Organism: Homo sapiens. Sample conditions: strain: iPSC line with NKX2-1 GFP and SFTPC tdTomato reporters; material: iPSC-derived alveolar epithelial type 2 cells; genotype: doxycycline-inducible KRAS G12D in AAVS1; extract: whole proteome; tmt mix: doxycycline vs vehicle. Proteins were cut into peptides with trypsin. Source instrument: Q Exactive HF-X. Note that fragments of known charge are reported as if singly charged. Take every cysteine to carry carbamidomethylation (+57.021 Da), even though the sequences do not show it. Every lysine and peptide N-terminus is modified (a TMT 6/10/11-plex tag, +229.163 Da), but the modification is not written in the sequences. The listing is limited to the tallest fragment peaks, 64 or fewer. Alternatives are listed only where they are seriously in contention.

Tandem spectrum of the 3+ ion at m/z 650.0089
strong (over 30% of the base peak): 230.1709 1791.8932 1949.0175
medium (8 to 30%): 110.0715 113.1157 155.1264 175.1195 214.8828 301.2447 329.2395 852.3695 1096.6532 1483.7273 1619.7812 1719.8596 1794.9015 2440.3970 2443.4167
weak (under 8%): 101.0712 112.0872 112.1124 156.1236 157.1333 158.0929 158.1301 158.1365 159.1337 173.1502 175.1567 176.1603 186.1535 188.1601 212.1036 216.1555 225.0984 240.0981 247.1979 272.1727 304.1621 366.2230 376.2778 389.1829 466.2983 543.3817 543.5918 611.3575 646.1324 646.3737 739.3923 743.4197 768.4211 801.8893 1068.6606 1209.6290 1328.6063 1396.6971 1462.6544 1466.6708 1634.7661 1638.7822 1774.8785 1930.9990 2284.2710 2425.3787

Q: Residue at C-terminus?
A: R, that is, arginine.

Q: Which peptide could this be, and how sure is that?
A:
#1 VHSGEKPYQCER - 99%

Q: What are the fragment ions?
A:
imm(Q)	101.07
imm(H)	110.07
imm(R-NH3)	112.09
y1-NH3+	158.09
y1+	175.12
tag ion	230.17
a1+	301.24
y2+	304.16
b1+	329.24
internal-PYQ	389.18
b2+	466.30
b5+	739.39
y11-NH3++	801.89
y6+	852.37
a6+	1068.66
b6+	1096.65
y7+	1209.63
y11+	1619.78

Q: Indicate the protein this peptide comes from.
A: Zinc finger protein 740 (ZNF740, Q8NDX6), residues 150 to 161.